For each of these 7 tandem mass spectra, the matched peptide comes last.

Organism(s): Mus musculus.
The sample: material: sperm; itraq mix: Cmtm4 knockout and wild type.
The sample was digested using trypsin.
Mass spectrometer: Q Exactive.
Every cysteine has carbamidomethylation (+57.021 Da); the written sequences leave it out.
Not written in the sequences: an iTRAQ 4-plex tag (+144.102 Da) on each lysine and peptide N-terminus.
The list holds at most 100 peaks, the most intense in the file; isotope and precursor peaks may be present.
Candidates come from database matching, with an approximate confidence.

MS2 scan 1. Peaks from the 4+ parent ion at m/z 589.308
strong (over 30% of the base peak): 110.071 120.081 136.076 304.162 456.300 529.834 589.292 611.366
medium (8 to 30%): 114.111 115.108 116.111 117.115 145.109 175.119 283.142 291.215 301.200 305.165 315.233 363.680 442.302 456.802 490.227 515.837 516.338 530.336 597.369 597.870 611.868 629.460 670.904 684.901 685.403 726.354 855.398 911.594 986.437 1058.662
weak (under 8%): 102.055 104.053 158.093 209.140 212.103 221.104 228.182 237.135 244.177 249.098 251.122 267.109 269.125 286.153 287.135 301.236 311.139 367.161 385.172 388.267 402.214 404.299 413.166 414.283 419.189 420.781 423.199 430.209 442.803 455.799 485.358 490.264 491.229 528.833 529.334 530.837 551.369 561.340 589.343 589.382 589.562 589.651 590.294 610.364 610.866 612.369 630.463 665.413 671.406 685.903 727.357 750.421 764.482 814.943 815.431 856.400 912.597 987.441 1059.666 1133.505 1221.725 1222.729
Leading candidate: VLKPGGAFYFMEHVADER
How sure: 99%
Also possible: n/a
Bond coverage: 13 of 17
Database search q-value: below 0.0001
Stretches of unproven order: L2-K3, P4-G6, H13-V14
Fragment matches:
ion	m/z
imm(E)	102.055
imm(M)	104.053
imm(H)	110.071
reporter	114.111
reporter	115.108
reporter	116.111
reporter	117.115
imm(F)	120.081
imm(Y)	136.076
cleaved tag	145.109
y1-NH3	158.093
y1	175.119
internal HV-CO	209.140
internal PGG	212.103
internal HV	237.135
b1	244.177
internal EH-H2O	249.098
internal EH	267.109
internal PGGA	283.142
y2-H2O	286.153
y2-NH3	287.135
y2	304.162
y2 13C	305.165
internal FY	311.139
b3^2+	315.233
y6^2+	363.680
y3	419.189
b6^2+	420.781
internal HVAD	423.199
internal PGGAF	430.209
b7^2+	456.300
b7^2+ 13C	456.802
y4	490.227
y4 13C	491.229
b8^2+	529.834
b8^2+ 13C	530.336
b8^2+ 13C2	530.837
b9^2+	611.366
b9^2+ 13C	611.868
b9^2+ 13C2	612.369
b3	629.460
b3 13C	630.463
b10^2+	684.901
b10^2+ 13C	685.403
b10^2+ 13C2	685.903
y6	726.354
y6 13C	727.357
b11^2+	750.421
b12^2+	814.943
y7	855.398
y7 13C	856.400
b7	911.594
b7 13C	912.597
y8	986.437
y8 13C	987.441
b8	1058.662
b8 13C	1059.666
y9	1133.505
b9	1221.725
b9 13C	1222.729

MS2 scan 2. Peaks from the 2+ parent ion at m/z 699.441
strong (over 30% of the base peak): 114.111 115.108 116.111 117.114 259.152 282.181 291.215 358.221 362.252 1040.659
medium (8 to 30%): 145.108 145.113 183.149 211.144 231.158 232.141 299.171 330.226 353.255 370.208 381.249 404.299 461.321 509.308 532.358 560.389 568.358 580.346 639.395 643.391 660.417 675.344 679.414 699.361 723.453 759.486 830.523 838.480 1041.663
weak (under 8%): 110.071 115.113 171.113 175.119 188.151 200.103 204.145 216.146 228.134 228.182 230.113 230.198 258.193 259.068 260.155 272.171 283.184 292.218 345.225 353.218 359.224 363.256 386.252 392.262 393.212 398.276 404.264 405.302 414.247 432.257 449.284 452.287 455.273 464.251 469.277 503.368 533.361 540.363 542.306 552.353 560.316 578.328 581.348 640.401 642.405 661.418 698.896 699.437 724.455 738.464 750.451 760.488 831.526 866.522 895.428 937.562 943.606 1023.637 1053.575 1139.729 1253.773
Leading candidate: NVPIAVQAVAK
How sure: 99%
Also possible: n/a
Bond coverage: 10 of 10
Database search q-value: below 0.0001
Stretches of unproven order: none
Fragment matches:
ion	m/z
reporter	114.111
reporter	115.108
reporter	115.113
reporter	116.111
reporter	117.114
cleaved tag	145.108
internal AV	171.113
internal PI-CO	183.149
internal QA	200.103
internal PI	211.144
internal VQ	228.134
a1	231.158
b1	259.152
b1 13C	260.155
internal PIA	282.181
internal PIA 13C	283.184
y1	291.215
y1 13C	292.218
internal AVQ	299.171
a2	330.226
y2-NH3	345.225
b2	358.221
b2 13C	359.224
y2	362.252
y2 13C	363.256
internal AVQA	370.208
internal VPIA	381.249
b3	455.273
y3	461.321
internal PIAVQ	509.308
y4	532.358
y4 13C	533.361
a4	540.363
b4	568.358
internal PIAVQA	580.346
internal PIAVQA 13C	581.348
b5	639.395
b5 13C	640.401
y5-NH3	643.391
y5	660.417
y5 13C	661.418
prec^2+	699.437
b6	738.464
y6	759.486
y6 13C	760.488
y7	830.523
y7 13C	831.526
b7	866.522
b8	937.562
y8	943.606
y9-NH3	1023.637
y9	1040.659
y9 13C	1041.663
y10	1139.729

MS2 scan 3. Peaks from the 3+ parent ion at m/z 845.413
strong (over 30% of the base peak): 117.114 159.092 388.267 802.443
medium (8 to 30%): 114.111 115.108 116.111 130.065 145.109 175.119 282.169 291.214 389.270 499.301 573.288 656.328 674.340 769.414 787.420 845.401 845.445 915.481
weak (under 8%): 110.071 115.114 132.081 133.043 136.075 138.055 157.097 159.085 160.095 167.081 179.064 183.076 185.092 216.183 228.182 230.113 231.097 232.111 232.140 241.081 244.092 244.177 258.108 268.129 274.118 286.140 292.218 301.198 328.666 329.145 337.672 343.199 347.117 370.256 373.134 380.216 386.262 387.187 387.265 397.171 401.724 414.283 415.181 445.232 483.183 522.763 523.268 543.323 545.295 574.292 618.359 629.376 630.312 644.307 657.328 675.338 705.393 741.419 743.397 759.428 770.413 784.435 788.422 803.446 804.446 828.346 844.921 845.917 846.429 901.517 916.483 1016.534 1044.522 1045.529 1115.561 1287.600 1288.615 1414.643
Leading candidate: HYQTIQEAGDWCVPSTEPK
How sure: 99%
Also possible: n/a
Bond coverage: 15 of 18
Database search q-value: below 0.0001
Stretches of unproven order: G9-D10, W11-C12, T16-E17
Fragment matches:
ion	m/z
imm(H)	110.071
reporter	114.111
reporter	115.108
reporter	115.114
reporter	116.111
reporter	117.114
imm(C(cam))	133.043
imm(Y)	136.075
cleaved tag	145.109
internal PS-CO	157.097
imm(W)	159.092
imm(W) 13C	160.095
internal PS-H2O	167.081
internal PS	185.092
internal QT	230.113
internal TE	231.097
internal AGD	244.092
internal QE	258.108
internal PST-H2O	268.129
b1	282.169
internal PST	286.140
y1	291.214
y1 13C	292.218
b4-H2O^2+	328.666
internal QEA	329.145
b4^2+	337.672
internal QTI	343.199
internal WC	347.117
y2-H2O	370.256
internal EAGD	373.134
y2	388.267
y2 13C	389.270
y6^2+	401.724
internal PSTE	415.181
b2	445.232
y3-H2O	499.301
b7^2+	522.763
b7^2+ 13C	523.268
a3	545.295
b3	573.288
b3 13C	574.292
y4	618.359
b10^2+	644.307
b4-H2O	656.328
b4-H2O 13C	657.328
b4	674.340
b4 13C	675.338
y5	705.393
a5	759.428
b5-H2O	769.414
b5-H2O 13C	770.413
y6-H2O	784.435
b5	787.420
b5 13C	788.422
y6	802.443
y6 13C	803.446
y6 13C2	804.446
y7	901.517
b6	915.481
b6 13C	916.483
a7	1016.534
b7	1044.522
b7 13C	1045.529
b8	1115.561
b10	1287.600

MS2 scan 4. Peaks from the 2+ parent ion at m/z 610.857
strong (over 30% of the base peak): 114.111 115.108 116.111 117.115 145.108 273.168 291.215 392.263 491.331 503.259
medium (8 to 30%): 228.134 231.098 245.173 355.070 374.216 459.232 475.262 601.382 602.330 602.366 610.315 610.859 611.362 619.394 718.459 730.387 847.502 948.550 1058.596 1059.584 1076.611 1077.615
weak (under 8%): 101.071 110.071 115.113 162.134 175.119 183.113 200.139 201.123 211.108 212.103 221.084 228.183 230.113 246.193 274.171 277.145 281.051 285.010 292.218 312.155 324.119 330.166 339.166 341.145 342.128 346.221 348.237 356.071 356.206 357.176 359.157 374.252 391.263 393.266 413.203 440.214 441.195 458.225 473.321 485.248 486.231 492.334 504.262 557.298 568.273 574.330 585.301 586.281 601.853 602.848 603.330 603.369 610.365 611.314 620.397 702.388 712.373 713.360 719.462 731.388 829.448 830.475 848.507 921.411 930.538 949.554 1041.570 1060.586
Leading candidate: QTEVQVTK
How sure: 99%
Also possible: n/a
Bond coverage: 7 of 7
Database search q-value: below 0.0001
Stretches of unproven order: none
Fragment matches:
ion	m/z
imm(Q)	101.071
reporter	114.111
reporter	115.108
reporter	115.113
reporter	116.111
reporter	117.115
cleaved tag	145.108
internal VT-H2O	183.113
internal VQ-CO	200.139
internal VT	201.123
internal VQ	228.134
internal TE	231.098
a1	245.173
b1	273.168
b1 13C	274.171
y1	291.215
y1 13C	292.218
internal TEV-H2O	312.155
internal TEV	330.166
internal EVQ-H2O	339.166
a2	346.221
b2-H2O	356.206
internal EVQ	357.176
b2	374.216
y2-H2O	374.252
y2	392.263
y2 13C	393.266
internal TEVQ	458.225
y3-H2O	473.321
a3	475.262
b3-H2O	485.248
b3-NH3	486.231
y3	491.331
y3 13C	492.334
b3	503.259
b3 13C	504.262
a4	574.330
b4-NH3	585.301
y4-H2O	601.382
prec-H2O^2+	601.853
b4	602.330
y4-NH3	602.366
b4 13C	603.330
y4-NH3 13C	603.369
prec^2+	610.859
prec^2+ 13C	611.362
y4	619.394
y4 13C	620.397
a5	702.388
b5-H2O	712.373
b5-NH3	713.360
y5	718.459
y5 13C	719.462
b5	730.387
b5 13C	731.388
b6	829.448
y6-NH3	830.475
y6	847.502
y6 13C	848.507
y7-H2O	930.538
y7	948.550
y7 13C	949.554

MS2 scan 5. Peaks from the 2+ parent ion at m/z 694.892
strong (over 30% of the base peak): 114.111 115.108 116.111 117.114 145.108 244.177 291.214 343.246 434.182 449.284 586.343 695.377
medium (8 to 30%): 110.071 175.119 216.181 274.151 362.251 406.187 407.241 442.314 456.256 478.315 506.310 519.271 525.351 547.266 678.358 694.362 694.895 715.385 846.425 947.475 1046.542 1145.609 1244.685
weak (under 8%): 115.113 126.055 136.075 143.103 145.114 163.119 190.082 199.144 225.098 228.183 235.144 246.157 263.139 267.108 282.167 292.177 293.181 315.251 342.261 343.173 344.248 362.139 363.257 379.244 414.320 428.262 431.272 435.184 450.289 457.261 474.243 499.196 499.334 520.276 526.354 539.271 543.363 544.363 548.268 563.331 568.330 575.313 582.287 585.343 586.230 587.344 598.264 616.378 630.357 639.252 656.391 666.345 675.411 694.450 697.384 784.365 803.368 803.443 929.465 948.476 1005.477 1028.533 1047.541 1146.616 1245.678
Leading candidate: VVVTMEHSAK
How sure: 99%
Also possible: n/a
Bond coverage: 9 of 9
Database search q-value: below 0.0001
Stretches of unproven order: none
Fragment matches:
ion	m/z
imm(H)	110.071
reporter	114.111
reporter	115.108
reporter	115.113
reporter	116.111
reporter	117.114
cleaved tag	145.108
internal VV	199.144
a1	216.181
internal HS	225.098
b1	244.177
internal EH	267.108
y1	291.214
a2	315.251
b2	343.246
b2 13C	344.248
internal TME	362.139
y2	362.251
y2 13C	363.257
a3	414.320
y3-H2O	431.272
b3	442.314
y3	449.284
y3 13C	450.289
y7^2+	474.243
internal TMEH	499.196
b4-H2O	525.351
b4-H2O 13C	526.354
b4	543.363
b4 13C	544.363
y4-H2O	568.330
y4	586.343
y4 13C	587.344
b5-H2O	656.391
prec^2+	694.895
y5	715.385
b6	803.443
y6	846.425
y7-H2O	929.465
y7	947.475
y7 13C	948.476
y8-H2O	1028.533
y8	1046.542
y8 13C	1047.541
y9	1145.609
y9 13C	1146.616

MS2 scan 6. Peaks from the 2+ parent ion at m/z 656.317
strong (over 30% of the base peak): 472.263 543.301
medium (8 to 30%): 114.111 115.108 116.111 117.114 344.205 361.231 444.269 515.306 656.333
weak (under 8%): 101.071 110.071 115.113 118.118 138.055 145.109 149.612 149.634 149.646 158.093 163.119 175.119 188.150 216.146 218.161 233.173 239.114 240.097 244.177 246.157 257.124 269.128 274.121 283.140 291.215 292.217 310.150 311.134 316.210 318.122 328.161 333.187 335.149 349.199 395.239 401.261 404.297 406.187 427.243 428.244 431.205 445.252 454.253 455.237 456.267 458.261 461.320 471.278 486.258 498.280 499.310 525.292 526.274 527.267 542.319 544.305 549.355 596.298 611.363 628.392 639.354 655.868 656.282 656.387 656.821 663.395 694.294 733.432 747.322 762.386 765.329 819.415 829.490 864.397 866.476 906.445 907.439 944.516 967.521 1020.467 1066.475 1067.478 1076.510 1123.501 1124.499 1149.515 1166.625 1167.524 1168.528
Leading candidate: TCSGGSAVLCR
How sure: 90%
Also possible: n/a
Bond coverage: 9 of 10
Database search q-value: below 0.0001
Stretches of unproven order: G5-S6
Fragment matches:
ion	m/z
reporter	114.111
reporter	115.108
reporter	115.113
reporter	116.111
reporter	117.114
reporter 13C	118.118
cleaved tag	145.109
y1-NH3	158.093
y1	175.119
a1	218.161
b1	246.157
y2-NH3	318.122
y2	335.149
b2	406.187
y3-NH3	431.205
b6	694.294
b7-H2O	747.322
y7	762.386
b7	765.329
y8	819.415
b8	864.397
y9	906.445
y10	1066.475
y10 13C	1067.478

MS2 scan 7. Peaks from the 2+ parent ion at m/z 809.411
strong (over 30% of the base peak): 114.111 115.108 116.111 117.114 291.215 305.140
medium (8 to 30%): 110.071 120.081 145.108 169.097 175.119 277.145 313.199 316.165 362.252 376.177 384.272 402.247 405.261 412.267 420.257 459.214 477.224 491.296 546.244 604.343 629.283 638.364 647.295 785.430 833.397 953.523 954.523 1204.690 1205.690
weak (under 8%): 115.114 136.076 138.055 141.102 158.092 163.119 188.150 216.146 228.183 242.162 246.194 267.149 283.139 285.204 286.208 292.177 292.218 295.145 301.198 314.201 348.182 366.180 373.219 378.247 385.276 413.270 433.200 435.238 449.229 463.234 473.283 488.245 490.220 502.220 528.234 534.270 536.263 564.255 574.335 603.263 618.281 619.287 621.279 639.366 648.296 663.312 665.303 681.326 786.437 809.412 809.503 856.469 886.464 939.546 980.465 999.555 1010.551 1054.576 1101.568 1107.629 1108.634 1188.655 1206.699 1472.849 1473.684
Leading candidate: CATSTPAFFAEK
How sure: 99%
Also possible: n/a
Bond coverage: 11 of 11
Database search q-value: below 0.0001
Stretches of unproven order: none
Fragment matches:
ion	m/z
reporter	114.111
reporter	115.108
reporter	115.114
reporter	116.111
reporter	117.114
imm(F)	120.081
internal PA-CO	141.102
cleaved tag	145.108
internal PA	169.097
internal FF-CO	267.149
a1	277.145
y1	291.215
y1 13C	292.218
internal FF	295.145
b1	305.140
internal PAF	316.165
a2	348.182
internal AFF	366.180
b2	376.177
y2-H2O	402.247
y2	420.257
a3	449.229
b3-H2O	459.214
internal PAFF	463.234
y3-H2O	473.283
b3	477.224
y3	491.296
internal PAFFA	534.270
a4	536.263
b4-H2O	546.244
b4	564.255
y4	638.364
y4 13C	639.366
b5-H2O	647.295
b5-H2O 13C	648.296
internal PAFFAE	663.312
b5	665.303
y5	785.430
y5 13C	786.437
prec^2+	809.412
b7	833.397
y6	856.469
y7	953.523
y7 13C	954.523
b8	980.465
y8	1054.576